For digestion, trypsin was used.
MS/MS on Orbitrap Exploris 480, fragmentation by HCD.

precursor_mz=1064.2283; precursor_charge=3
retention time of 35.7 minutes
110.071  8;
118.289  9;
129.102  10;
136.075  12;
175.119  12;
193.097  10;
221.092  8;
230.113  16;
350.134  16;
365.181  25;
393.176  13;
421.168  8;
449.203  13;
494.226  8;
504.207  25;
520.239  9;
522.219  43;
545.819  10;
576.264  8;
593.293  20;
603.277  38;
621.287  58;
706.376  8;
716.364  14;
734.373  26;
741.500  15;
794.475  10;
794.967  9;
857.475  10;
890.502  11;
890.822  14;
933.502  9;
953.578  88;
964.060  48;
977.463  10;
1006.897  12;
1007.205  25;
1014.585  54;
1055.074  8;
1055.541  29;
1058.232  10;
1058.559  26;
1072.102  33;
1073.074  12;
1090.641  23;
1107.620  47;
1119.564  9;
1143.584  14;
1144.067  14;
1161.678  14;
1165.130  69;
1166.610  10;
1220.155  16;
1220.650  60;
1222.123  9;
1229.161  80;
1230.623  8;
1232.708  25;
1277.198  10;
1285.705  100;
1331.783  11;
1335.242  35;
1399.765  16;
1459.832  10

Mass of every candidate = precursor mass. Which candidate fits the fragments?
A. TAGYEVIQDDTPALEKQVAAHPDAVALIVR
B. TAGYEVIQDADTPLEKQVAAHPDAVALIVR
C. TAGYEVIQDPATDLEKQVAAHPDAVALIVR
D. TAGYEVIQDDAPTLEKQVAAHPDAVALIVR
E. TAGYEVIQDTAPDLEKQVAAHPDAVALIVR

It is B, TAGYEVIQDADTPLEKQVAAHPDAVALIVR. Matching the b and y ions to the spectrum gives 23 for A, 26 for B, 23 for C, 24 for D and 23 for E.

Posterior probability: 0.99
Fragment assignments: 110.07 imm. H; 136.08 imm. Y; 175.12 y1; 193.10 internal-GY-CO; 221.09 internal-GY; 230.11 b3; 350.13 internal-GYE; 365.18 a4; 393.18 b4; 449.20 internal-GYEV; 494.23 a5; 504.21 b5-H2O; 522.22 b5; 545.82 y10 2+; 593.29 a6; 603.28 b6-H2O; 621.29 b6; 706.38 a7; 716.36 b7-H2O; 734.37 b7; 741.50 y7; 794.48 y15 2+; 953.58 y9; 964.06 y18 2+; 977.46 b9; 1014.59 y19 2+; 1058.23 prec-H2O 3+; 1058.56 prec-NH3 3+; 1072.10 y20 2+; 1090.64 y10; 1107.62 y21 2+; 1119.56 b21 2+; 1161.68 y11; 1165.13 y22 2+; 1220.16 y23-H2O 2+; 1220.65 y23-NH3 2+; 1229.16 y23 2+; 1232.71 y12; 1277.20 y24-NH3 2+; 1285.71 y24 2+; 1331.78 y13; 1335.24 y25 2+; 1399.77 y26 2+; 1459.83 y14